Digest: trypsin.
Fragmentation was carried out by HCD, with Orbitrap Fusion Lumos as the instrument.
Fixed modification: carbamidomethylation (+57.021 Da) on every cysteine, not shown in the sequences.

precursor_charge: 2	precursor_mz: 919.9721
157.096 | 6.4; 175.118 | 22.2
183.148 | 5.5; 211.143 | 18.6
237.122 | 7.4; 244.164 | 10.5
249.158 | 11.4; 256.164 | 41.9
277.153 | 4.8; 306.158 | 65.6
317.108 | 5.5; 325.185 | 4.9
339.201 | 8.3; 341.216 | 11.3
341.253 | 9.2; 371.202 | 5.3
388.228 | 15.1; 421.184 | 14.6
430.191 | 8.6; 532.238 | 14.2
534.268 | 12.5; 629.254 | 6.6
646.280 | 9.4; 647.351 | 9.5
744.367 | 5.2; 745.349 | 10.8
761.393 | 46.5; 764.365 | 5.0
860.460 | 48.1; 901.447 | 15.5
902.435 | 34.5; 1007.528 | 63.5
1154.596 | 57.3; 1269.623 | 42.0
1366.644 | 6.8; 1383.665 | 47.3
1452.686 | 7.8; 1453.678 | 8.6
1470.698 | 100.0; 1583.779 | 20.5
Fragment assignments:
157.096	b(2)
175.118	y(1)
256.164	b(3)
306.158	y(2)
317.108	int SND
341.216	int NLL
421.184	y(3)
430.191	int LSND
534.268	y(4)
647.351	y(5)
744.367	y(6)-17
761.393	y(6)
860.460	y(7)
1007.528	y(8)
1154.596	y(9)
1269.623	y(10)
1366.644	y(11)-17
1383.665	y(11)
1452.686	y(12)-18
1453.678	y(12)-17
1470.698	y(12)
1583.779	y(13)
Proposed sequence: VGVLSNDFFVNLLDMR
Estimated confidence: secure
Molecular formula: C83H131N21O24S | Theoretical neutral mass: 1837.9397 Da | Explained intensity: 77% | Cleavages seen: 14 of 15 | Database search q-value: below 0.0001 | Stretches of unproven order: V1-G2